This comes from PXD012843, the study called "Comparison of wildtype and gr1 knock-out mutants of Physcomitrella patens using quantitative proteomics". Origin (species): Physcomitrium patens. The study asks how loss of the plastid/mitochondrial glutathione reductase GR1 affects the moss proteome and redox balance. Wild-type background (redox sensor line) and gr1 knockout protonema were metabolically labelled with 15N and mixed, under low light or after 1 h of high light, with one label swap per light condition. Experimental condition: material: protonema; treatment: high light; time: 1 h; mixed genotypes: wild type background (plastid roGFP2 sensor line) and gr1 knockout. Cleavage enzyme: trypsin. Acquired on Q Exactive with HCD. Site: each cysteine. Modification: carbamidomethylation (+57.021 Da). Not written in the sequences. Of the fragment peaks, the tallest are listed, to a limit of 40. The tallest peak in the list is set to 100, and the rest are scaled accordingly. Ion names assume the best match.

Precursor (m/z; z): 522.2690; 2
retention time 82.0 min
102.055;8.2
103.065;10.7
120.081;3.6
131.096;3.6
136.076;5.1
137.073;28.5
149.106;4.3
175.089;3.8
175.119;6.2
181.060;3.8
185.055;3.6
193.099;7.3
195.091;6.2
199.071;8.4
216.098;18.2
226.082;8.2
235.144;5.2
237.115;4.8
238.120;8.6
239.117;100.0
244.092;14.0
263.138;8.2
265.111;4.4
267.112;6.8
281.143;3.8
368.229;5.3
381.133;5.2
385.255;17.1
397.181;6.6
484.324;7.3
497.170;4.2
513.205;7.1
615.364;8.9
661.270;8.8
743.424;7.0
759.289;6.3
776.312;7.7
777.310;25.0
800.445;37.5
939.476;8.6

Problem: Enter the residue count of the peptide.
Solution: The peptide has 10 residues.

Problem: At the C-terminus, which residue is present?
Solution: R, that is, arginine.

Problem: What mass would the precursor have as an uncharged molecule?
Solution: Neutral mass: 1042.523 Da; formula: (m/z − 1.00728) × 2.

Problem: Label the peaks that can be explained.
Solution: {"175.119": "y1", "385.255": "y3", "484.324": "y4", "615.364": "y5", "743.424": "y7", "800.445": "y8", "244.092": "b2", "368.229": "y3-NH3", "226.082": "b2-H2O", "216.098": "a2", "102.055": "Imm-E"}

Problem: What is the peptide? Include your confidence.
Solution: NEGGAMVPLR, 99%